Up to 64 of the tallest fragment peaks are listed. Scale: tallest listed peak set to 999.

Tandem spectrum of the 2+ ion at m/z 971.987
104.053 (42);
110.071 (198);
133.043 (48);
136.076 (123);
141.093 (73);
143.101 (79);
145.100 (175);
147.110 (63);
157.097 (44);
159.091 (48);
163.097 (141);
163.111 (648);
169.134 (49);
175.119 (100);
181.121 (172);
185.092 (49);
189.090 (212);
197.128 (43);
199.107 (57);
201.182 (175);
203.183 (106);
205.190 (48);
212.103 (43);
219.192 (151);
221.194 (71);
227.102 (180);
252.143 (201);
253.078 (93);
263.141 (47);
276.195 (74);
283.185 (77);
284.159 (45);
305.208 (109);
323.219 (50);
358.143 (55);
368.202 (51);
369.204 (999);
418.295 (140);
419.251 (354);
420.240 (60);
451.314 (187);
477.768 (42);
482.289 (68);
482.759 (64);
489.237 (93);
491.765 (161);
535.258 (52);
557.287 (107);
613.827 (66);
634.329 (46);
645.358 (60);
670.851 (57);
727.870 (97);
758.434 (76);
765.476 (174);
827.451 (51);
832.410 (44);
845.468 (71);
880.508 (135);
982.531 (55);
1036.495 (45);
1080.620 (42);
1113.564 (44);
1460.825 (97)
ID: [iTRAQ8plex]-NPEISHMLNNPEML
Confidence: 99%
Could also be: none
Chemical formula: C76[13C]7H135N22[15N]O26S2; Intensity explained: 20%; Backbone bonds with an ion: 10 of 13; Precursor neutral mass: 1941.959 Da; Specificity: one end was not made by the enzyme
Marked peaks:
104.053 (42) = M immonium;
110.071 (198) = H immonium;
133.043 (48) = ?;
136.076 (123) = ?;
141.093 (73) = ?;
143.101 (79) = ?;
145.100 (175) = ?;
147.110 (63) = ?;
157.097 (44) = ?;
159.091 (48) = ?;
163.097 (141) = ?;
163.111 (648) = ?;
169.134 (49) = ?;
175.119 (100) = ?;
181.121 (172) = ?;
185.092 (49) = ?;
189.090 (212) = ?;
197.128 (43) = ?;
199.107 (57) = ?;
201.182 (175) = ?;
203.183 (106) = ?;
205.190 (48) = ?;
212.103 (43) = ?;
219.192 (151) = ?;
221.194 (71) = ?;
227.102 (180) = ?;
252.143 (201) = ?;
253.078 (93) = ?;
263.141 (47) = y2;
276.195 (74) = ?;
283.185 (77) = ?;
284.159 (45) = ?;
305.208 (109) = ?;
323.219 (50) = ?;
358.143 (55) = ?;
368.202 (51) = ?;
369.204 (999) = ?;
418.295 (140) = ?;
419.251 (354) = b1;
420.240 (60) = ?;
451.314 (187) = ?;
477.768 (42) = ?;
482.289 (68) = ?;
482.759 (64) = ?;
489.237 (93) = y4;
491.765 (161) = ?;
535.258 (52) = ?;
557.287 (107) = b7++;
613.827 (66) = b8++;
634.329 (46) = ?;
645.358 (60) = b3;
670.851 (57) = b9++;
727.870 (97) = b10++;
758.434 (76) = b4;
765.476 (174) = ?;
827.451 (51) = b5-H2O;
832.410 (44) = b12-NH3++;
845.468 (71) = b5;
880.508 (135) = ?;
982.531 (55) = b6;
1036.495 (45) = ?;
1080.620 (42) = ?;
1113.564 (44) = b7;
1460.825 (97) = ?

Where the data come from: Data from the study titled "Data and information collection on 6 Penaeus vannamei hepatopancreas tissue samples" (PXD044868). Derived from Penaeus vannamei. Experimental condition: material: hepatopancreas; treatment: white spot syndrome virus infection; time: 12 h post infection. Protease for the digest: trypsin. Instrument: Q Exactive HF.